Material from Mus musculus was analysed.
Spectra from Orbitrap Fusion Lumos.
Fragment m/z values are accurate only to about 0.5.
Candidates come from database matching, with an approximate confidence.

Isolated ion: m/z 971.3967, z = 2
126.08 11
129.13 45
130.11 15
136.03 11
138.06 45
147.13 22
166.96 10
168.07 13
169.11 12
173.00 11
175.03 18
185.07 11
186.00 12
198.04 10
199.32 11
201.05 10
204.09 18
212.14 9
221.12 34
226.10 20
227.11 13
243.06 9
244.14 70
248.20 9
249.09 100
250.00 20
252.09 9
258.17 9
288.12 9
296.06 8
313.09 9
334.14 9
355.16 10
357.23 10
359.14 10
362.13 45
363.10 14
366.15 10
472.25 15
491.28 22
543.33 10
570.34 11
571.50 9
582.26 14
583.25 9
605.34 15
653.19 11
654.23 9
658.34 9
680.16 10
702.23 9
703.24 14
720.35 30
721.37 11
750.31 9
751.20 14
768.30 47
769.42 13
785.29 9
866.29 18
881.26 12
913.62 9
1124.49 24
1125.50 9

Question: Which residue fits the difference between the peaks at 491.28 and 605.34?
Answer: The observed gap, 114.06, agrees with the residue mass of asparagine (N), 114.04.

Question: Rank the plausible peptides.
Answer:
1) [Ammonia-loss]-QHLENDPGS[Phospho]NEDADIPK, probability 99%

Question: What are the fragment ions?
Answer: y1-H2O+ (129.13), y1+ (147.13), a2+ (221.12), y2-H2O+ (226.10), y2+ (244.14), b2+ (249.09), a3+ (334.14), y3+ (357.23), b3+ (362.13), b3+ M+1 (363.10), y4+ (472.25), b4+ (491.28), y5+ (543.33), b5+ (605.34), y6+ (658.34), b6-H2O+ (702.23), b6-NH3+ (703.24), b6+ (720.35), b6+ M+1 (721.37), y11-H3PO4+ (1124.49), y10+ (1125.50)

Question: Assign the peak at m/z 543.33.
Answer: The ion observed at m/z 543.33 is y5+. It represents the last 5 residues (ADIPK), charge 1+.

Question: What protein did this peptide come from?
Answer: Thioredoxin-like protein 1 (Txnl1, Q8CDN6), residues 105 to 121.

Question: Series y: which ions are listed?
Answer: y1, y2, y3, y4, y5, y6 and y10.

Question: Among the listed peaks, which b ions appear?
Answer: b2, b3, b4, b5 and b6.